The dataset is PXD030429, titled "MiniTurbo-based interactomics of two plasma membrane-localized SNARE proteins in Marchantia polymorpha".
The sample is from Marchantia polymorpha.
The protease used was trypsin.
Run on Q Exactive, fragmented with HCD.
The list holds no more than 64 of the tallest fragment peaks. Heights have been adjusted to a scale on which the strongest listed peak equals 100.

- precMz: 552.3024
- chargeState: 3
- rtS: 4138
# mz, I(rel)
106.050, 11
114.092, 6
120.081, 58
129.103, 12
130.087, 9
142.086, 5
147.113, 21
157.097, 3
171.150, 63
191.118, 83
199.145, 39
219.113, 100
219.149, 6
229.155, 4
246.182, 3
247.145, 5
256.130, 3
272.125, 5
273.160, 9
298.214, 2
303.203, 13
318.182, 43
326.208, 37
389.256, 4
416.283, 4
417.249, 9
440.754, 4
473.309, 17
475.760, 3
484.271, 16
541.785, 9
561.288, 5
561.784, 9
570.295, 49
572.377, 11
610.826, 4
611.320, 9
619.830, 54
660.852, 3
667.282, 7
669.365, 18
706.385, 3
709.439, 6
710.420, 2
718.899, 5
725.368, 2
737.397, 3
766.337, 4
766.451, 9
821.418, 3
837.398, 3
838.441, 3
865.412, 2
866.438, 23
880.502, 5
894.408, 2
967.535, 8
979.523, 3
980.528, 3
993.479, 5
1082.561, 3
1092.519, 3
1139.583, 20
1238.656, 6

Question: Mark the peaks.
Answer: y1 = 147.113, y2 = 246.182, y3 = 303.203, y4 = 416.283, y5 = 473.309, y6 = 572.377, y7 = 709.439, y9 = 880.502, y9(2+) = 440.754, y10 = 967.535, y10(2+) = 484.271, y11 = 1082.561, y11(2+) = 541.785, y12 = 1139.583, y12(2+) = 570.295, y13 = 1238.656, y13(2+) = 619.830, y14(2+) = 669.365, y15(2+) = 718.899, b2 = 219.113, b3 = 318.182, b4 = 417.249, y1-H2O = 129.103, y1-NH3 = 130.087, y2-NH3 = 229.155, y10-NH3(2+) = 475.760, y12-H2O(2+) = 561.288, y12-NH3(2+) = 561.784, y13-H2O(2+) = 610.826, y13-NH3(2+) = 611.320, y14-NH3(2+) = 660.852, a2 = 191.118, a4 = 389.256, internal-VG = 157.097, internal-VV-CO = 171.150, internal-VV = 199.145, internal-FV-CO = 219.149, internal-FV = 247.145, internal-VGD = 272.125, internal-VVV = 298.214, F immonium = 120.081

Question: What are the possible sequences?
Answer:
1. AFVVVGDSNGHVGLGVK (confidence 99%)

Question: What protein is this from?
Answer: Small ribosomal subunit protein uS5 (AXG93_1390s1030, A0A176W7S6), residues 115 to 131; it is shared, with other genes numbering 2.

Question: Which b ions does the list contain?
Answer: b2, b3 and b4.